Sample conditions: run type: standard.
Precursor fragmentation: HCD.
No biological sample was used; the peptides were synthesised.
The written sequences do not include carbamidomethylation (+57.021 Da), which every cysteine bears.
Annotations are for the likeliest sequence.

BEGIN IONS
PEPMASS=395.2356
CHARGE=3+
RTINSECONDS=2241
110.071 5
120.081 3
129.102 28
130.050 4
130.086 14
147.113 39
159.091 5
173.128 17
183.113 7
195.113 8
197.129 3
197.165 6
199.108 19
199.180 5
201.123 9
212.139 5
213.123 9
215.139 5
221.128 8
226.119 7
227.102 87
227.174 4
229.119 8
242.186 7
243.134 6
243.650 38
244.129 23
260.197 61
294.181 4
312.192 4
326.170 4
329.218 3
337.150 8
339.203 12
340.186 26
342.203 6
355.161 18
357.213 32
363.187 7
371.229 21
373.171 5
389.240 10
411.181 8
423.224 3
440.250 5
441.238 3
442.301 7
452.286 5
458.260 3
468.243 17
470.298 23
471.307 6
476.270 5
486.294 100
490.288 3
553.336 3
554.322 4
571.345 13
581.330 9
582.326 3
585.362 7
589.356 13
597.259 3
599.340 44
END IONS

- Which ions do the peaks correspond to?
  129.102 [y_1-H2O]; 130.086 [y_1-NH3]; 147.113 [y_1]; 197.129 [internal VP]; 199.180 [internal LL-CO]; 201.123 [internal DL-CO]; 215.139 [internal LE-CO]; 226.119 [b_2-H2O]; 227.102 [b_2-NH3]; 227.174 [internal LL]; 229.119 [internal DL]; 242.186 [y_2-H2O]; 243.134 [internal LE]; 243.650 [y_4^2+]; 244.129 [b_2]; 260.197 [y_2]; 326.170 [internal EVP]; 329.218 [a_3]; 339.203 [b_3-H2O]; 340.186 [b_3-NH3]; 342.203 [internal DLL]; 357.213 [b_3]; 371.229 [y_3-H2O]; 389.240 [y_3]; 442.301 [a_4]; 452.286 [b_4-H2O]; 470.298 [b_4]; 486.294 [y_4]; 571.345 [a_5]; 581.330 [b_5-H2O]; 585.362 [y_5]; 599.340 [b_5]

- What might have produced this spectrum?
  KDLLEVPEIK (firm, 99%)

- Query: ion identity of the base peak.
  The identity of the m/z 486.294 peak is y_4: the last 4 residues (PEIK), charge 1+.

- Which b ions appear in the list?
  b2, b3, b4 and b5.

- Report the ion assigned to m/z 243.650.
  For m/z 243.650, the assignment is y_4^2+: the last 4 residues (PEIK), charge 2+.